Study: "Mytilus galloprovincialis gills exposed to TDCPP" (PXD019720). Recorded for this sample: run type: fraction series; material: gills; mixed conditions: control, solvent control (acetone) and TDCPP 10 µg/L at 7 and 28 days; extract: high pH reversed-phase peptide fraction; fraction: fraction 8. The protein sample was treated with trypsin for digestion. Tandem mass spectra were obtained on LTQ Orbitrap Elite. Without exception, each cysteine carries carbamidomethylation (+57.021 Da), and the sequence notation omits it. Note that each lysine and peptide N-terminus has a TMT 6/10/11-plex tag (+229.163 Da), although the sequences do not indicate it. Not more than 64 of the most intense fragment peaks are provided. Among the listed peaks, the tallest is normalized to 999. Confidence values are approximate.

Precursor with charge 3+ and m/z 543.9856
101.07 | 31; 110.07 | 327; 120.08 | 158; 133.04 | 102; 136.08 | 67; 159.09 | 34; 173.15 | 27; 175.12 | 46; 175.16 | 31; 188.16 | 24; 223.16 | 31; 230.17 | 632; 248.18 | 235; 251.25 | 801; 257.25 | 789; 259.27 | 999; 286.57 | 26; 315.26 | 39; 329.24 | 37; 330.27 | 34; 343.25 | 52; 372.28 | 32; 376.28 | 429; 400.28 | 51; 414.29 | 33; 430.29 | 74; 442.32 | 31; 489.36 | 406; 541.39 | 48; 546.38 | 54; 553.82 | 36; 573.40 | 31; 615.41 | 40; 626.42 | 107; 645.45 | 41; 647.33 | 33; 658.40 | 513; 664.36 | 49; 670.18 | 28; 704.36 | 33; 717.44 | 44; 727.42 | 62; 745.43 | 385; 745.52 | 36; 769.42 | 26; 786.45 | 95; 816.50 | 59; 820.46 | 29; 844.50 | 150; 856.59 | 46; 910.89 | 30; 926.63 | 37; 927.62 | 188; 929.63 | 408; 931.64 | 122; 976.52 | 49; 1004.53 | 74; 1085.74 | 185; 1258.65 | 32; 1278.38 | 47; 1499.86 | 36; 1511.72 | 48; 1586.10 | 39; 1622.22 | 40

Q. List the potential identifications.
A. LSLDSVCHLK (high, 99%)

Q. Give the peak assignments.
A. 110.07 = imm. H, 133.04 = imm. C(cam), 230.17 = whole tag, 315.26 = a1, 343.25 = b1, 376.28 = y1, 430.29 = b2, 489.36 = y2, 626.42 = y3, 658.40 = b4, 717.44 = a5, 727.42 = b5-H2O, 745.43 = b5, 769.42 = y4-NH3, 786.45 = y4, 816.50 = a6, 844.50 = b6, 1004.53 = b7